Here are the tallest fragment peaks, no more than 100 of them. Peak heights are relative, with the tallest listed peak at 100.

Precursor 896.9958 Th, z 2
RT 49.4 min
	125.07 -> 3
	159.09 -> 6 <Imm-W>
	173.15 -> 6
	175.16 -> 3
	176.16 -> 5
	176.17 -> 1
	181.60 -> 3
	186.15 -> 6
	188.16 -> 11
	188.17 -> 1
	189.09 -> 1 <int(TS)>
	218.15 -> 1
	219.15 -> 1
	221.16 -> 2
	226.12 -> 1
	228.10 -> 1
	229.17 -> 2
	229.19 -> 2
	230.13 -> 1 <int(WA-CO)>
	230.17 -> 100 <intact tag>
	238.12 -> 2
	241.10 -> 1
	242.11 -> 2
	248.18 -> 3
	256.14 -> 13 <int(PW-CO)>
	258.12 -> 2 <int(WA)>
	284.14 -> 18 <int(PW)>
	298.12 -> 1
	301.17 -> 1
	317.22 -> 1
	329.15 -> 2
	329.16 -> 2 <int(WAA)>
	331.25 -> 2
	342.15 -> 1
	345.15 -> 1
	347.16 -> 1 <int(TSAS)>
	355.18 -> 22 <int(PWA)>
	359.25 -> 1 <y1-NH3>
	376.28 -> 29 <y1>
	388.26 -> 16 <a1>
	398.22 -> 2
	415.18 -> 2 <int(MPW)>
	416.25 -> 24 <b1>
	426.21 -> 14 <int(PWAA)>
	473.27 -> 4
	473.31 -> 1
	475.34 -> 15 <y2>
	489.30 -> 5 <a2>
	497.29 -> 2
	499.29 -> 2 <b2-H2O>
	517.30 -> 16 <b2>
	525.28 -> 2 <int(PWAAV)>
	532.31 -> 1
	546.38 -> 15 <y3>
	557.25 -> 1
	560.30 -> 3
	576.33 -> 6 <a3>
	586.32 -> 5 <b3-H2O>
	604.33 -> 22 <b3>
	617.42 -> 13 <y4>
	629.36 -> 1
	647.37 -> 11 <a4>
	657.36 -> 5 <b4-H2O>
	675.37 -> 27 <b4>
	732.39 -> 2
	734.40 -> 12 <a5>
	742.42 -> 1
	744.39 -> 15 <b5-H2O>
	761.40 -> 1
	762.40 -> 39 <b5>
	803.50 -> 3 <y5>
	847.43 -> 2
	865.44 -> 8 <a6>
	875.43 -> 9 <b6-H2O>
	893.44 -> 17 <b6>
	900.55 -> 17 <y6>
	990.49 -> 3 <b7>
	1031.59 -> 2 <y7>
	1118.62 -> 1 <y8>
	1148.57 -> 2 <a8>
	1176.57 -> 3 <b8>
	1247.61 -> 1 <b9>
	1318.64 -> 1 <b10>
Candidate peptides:
1) [+229.1629]-WTSASMPWAAVK[+229.1629] (very high)
Modified residues: a TMT 6/10/11-plex tag on the N-terminus and a TMT 6/10/11-plex tag on K12 | Molecular formula: C78[13C]8H131N17[15N]2O20S | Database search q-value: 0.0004 | Protein: Isoaspartyl peptidase/L-asparaginase (Asrgl1, Q8VI04)

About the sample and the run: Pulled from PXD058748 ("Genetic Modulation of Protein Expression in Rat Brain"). The sample under study is from Rattus norvegicus. Sample details: material: whole brain. The digestion used trypsin. Run on Orbitrap Fusion, fragmented with HCD.